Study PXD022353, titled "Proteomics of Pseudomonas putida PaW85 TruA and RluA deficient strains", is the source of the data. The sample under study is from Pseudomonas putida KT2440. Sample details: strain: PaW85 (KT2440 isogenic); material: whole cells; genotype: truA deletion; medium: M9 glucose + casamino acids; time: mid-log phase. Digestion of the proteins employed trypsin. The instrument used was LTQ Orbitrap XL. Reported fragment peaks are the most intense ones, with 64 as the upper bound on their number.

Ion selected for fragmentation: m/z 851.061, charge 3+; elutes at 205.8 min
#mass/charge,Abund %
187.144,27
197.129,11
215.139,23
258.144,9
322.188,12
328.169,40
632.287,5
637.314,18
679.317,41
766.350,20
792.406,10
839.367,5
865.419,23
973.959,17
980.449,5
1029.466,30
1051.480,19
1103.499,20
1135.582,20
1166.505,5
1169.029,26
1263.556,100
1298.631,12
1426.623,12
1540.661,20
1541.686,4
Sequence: LTMMQGVLHNYPDADVEWEFR (confidence 0.99)
Modifications: none
Bonds covered: 14 of 20
Protein's organism: Pseudomonas putida
Neutral mass: 2550.161 Da
Residues the ladder does not order: L1-T2, M4-Q5, G6-L8, W18-E19, F20-R21
Ion assignments: 187.144 -> a2 | 197.129 -> b2-18 | 215.139 -> b2 | 322.188 -> y2 | 328.169 -> b3-18 | 632.287 -> y10^2 | 637.314 -> y4 | 766.350 -> y5 | 839.367 -> y13^2 | 865.419 -> y6 | 973.959 -> y16^2 | 980.449 -> y7 | 1029.466 -> y17-17^2 | 1051.480 -> y8 | 1103.499 -> y18^2 | 1166.505 -> y9 | 1169.029 -> y19^2 | 1263.556 -> y10 | 1426.623 -> y11 | 1540.661 -> y12